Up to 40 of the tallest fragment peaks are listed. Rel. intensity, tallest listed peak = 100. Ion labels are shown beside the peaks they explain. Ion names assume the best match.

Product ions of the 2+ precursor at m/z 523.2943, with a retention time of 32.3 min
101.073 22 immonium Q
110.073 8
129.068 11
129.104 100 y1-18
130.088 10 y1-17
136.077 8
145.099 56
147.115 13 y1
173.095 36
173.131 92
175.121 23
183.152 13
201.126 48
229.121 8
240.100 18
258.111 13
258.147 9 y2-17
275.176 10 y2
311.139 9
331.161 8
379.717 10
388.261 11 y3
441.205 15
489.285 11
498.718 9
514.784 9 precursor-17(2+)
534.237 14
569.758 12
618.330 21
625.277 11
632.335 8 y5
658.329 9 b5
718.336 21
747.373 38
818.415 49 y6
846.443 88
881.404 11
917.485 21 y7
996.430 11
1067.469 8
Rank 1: KVWEDIQK
Confidence: 99%
Formula: C48H76N12O14
Explained intensity: 30%
Cleavages seen: 6 of 7
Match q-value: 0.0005
Probable second peptide in the scan: TAEQAADYGHSFDR, charge 3, m/z 523.24; its peaks: b2 173.095, y1 175.121, y6 718.336, y7 881.404, y8 996.430, y9 1067.469

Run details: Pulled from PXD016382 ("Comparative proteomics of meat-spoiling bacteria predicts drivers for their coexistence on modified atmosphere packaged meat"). The sample: material: bacterial cells; medium: meat simulation medium; time: exponential growth phase. Enzymatic digestion was performed using trypsin. Mass spectrometer: Q Exactive HF-X. Fragmentation method: HCD.